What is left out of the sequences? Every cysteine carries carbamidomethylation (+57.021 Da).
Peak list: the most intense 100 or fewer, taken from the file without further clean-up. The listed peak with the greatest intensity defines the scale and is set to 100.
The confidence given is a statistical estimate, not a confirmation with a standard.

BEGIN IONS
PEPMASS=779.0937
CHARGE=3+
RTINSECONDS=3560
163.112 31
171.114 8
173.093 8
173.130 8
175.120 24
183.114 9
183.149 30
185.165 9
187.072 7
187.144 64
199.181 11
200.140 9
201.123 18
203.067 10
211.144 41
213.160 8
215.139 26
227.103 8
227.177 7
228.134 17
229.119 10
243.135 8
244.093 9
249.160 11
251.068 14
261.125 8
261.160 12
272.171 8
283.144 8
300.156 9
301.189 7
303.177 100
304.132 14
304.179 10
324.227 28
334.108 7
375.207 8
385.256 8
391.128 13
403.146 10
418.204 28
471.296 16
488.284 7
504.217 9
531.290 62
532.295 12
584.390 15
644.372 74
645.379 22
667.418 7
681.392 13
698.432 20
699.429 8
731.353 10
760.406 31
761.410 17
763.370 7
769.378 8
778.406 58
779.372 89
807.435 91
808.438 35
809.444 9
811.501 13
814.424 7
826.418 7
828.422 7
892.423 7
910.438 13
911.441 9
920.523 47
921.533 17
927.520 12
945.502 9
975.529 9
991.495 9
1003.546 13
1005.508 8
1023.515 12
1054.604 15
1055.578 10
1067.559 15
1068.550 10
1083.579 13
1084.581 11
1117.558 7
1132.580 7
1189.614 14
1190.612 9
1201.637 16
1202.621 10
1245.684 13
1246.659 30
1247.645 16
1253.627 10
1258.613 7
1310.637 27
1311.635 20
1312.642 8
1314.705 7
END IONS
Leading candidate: TLPILFLNLGGEM(ox)LYILDQR (0.99)
Modified residues: oxidation on M13
Chemical formula: C108H175N25O30S
Matched intensity: 57%
Bond coverage: 12 of 19
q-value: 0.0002
Precursor neutral mass: 2334.259 Da
Fragment assignments:
175.120 y1
303.177 y2
418.204 y3
531.290 y4
644.372 y5
807.435 y6
920.523 y7
1067.559 y8
1253.627 y10
1310.637 y11
769.378 y13 2+
215.139 b2
1189.614 y10-CH4SO
1003.546 y17-H2O 2+
667.418 b6-H2O
187.144 a2
171.114 LG internal
183.149 LP-CO internal
187.072 GE internal
199.181 IL-CO internal
200.140 LN-CO internal
201.123 LD-CO internal
211.144 LP internal
227.177 IL internal
228.134 LN internal
229.119 LD internal
244.093 DQ internal
261.125 M(ox)L internal
261.160 LF internal
324.227 LPI internal
334.108 GEM(ox) internal
391.128 GGEM(ox) internal
471.296 PILF internal
488.284 LFLN internal
304.179 y2 isotope
532.295 y4 isotope
645.379 y5 isotope
808.438 y6 isotope
809.444 y6 2nd isotope
921.533 y7 isotope
1190.612 y10-CH4SO isotope
1311.635 y11 isotope
1312.642 y11 2nd isotope

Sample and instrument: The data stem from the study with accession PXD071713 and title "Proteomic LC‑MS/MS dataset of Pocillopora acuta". The analysed material came from Pocillopora acuta. Conditions of this sample: material: whole larvae (pool of 10); time: stage 4 settler. The proteins were cleaved with trypsin. The instrument in this experiment was Q Exactive HF; ions were fragmented by HCD.